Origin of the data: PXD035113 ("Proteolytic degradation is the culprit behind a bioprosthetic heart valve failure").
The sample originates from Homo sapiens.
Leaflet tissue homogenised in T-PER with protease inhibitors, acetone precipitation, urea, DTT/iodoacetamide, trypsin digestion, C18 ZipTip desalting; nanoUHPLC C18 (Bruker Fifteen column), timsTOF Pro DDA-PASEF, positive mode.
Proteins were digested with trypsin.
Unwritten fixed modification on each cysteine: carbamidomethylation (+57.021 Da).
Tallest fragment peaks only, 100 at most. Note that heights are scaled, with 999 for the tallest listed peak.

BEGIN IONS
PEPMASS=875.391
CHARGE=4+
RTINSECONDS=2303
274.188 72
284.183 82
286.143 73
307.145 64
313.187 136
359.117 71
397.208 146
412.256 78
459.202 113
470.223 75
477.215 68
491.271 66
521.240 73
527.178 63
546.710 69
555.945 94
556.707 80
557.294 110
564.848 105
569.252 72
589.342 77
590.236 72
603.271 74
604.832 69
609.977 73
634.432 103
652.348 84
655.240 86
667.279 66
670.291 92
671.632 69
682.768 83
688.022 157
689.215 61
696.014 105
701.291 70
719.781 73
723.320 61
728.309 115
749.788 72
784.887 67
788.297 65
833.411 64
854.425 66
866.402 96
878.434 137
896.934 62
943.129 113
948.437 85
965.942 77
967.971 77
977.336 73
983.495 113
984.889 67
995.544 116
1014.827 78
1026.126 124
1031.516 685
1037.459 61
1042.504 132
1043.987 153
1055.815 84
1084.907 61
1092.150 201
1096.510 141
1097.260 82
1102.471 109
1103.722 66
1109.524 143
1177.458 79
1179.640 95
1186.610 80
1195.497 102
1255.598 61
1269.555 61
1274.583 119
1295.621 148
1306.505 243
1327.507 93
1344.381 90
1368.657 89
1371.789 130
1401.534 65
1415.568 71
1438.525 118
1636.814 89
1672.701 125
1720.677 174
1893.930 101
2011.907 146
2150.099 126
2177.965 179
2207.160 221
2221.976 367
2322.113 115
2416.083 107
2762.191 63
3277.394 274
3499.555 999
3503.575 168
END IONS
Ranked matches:
- SHCIAEVENDEMPADLPSLAADFVESKDVCK with a sodium ion in place of a proton (+21.982 Da) (unlocalised) (confidence 40%)
Neutral mass: 3497.535 Da
What each peak is:
- y19(2+), 1031.52
- b11, 1306.51
- y29(3+), 1092.15
- b15, 1720.68
- y21, 2322.11
- y17, 1893.93
- y15(3+), 555.95
- y12, 1368.66
- b10, 1177.46
- y4, 521.24
- b5, 569.25
- y14(2+), 784.89
- y2, 307.15
- y15(2+), 833.41